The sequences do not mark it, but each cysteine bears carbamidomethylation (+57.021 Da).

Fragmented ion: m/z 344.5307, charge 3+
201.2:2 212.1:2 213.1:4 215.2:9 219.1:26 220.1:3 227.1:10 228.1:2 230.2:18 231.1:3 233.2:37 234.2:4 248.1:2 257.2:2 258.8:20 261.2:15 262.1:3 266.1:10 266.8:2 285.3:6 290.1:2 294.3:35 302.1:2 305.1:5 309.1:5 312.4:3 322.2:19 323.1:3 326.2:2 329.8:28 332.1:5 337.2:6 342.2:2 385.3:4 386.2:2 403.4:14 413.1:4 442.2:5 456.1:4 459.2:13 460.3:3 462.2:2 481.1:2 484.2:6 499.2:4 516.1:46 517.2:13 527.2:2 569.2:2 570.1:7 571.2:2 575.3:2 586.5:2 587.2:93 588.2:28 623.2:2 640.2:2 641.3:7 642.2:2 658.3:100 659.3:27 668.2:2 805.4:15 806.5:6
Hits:
* ILFAAGHFR, probability 99%
PTMs: none
Elemental formula: C50H74N14O10
Theoretical neutral mass: 1030.5712 Da
Bond coverage: 6 of 8
Protein match: Glycine oxidase (thiO, O31616)
Residues: 321-329
Protein's organism: Bacillus subtilis
Fragment assignments: 227.1 (b2), 230.2 (y3^2), 258.8 (b5^2 or y4^2), 294.3 (y5^2), 305.1 (y2-NH3), 322.2 (y2), 329.8 (y6^2), 403.4 (y7^2), 442.2 (y3-NH3), 459.2 (y3), 460.3 (y3 isotope), 516.1 (y4), 517.2 (y4 isotope), 587.2 (y5), 588.2 (y5 isotope), 641.3 (y6-NH3), 642.2 (y6-NH3 isotope), 658.3 (y6), 659.3 (y6 isotope), 805.4 (y7), 806.5 (y7 isotope)

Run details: The analysed material came from Bacillus subtilis subsp. subtilis NCIB 3610 = ATCC 6051 = DSM 10. Sample details: strain: NCIB 3610; material: pellicle biofilm cells; time: 28 h. Enzyme used for proteolysis: trypsin. Fragmentation: HCD. Fragments were measured at unit resolution, so match them within 0.5 m/z.